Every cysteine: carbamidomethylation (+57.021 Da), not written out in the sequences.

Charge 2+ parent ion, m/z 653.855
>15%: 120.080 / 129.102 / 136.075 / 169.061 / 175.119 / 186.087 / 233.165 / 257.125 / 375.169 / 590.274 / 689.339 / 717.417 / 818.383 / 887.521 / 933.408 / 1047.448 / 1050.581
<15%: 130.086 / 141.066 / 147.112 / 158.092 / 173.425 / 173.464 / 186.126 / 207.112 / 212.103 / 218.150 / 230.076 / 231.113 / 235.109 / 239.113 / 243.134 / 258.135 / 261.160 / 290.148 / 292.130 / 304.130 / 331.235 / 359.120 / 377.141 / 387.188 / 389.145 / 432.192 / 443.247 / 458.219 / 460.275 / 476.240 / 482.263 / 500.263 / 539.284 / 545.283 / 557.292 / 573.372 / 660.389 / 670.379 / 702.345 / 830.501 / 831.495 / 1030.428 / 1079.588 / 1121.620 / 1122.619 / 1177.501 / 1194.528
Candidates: {"ANAYGLGSIEIAK": 0.99}
Mods: none
Intensity explained: 51%
Protein match: Alanine racemase (alr, Q8RGA2)
Organism: Fusobacterium nucleatum
Observed mass: 1305.695 Da
Residues whose order the peaks leave open: A1-N2, S8-I9
Assigned peaks: y1-18 at 129.102, y1-17 at 130.086, immonium Y at 136.075, y1 at 147.112, a2 at 158.092, b2-17 at 169.061, b2 at 186.087, internal AY-28 at 207.112, y2 at 218.150, internal AY at 235.109, b3-18 at 239.113, internal IE at 243.134, b3 at 257.125, internal AYG at 292.130, y3 at 331.235, internal GSIE at 387.188, y4-17 at 443.247, y4 at 460.275, y6 at 660.389, y7 at 717.417, y8 at 830.501, y9 at 887.521, y10 at 1050.581, y11 at 1121.620, y11 isotope at 1122.619

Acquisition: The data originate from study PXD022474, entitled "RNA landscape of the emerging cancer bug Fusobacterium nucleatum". Derived from Fusobacterium nucleatum subsp. nucleatum ATCC 23726. Experimental condition: strain: ATCC 23726. Cleavage enzyme: trypsin. Instrument: Orbitrap Fusion, HCD.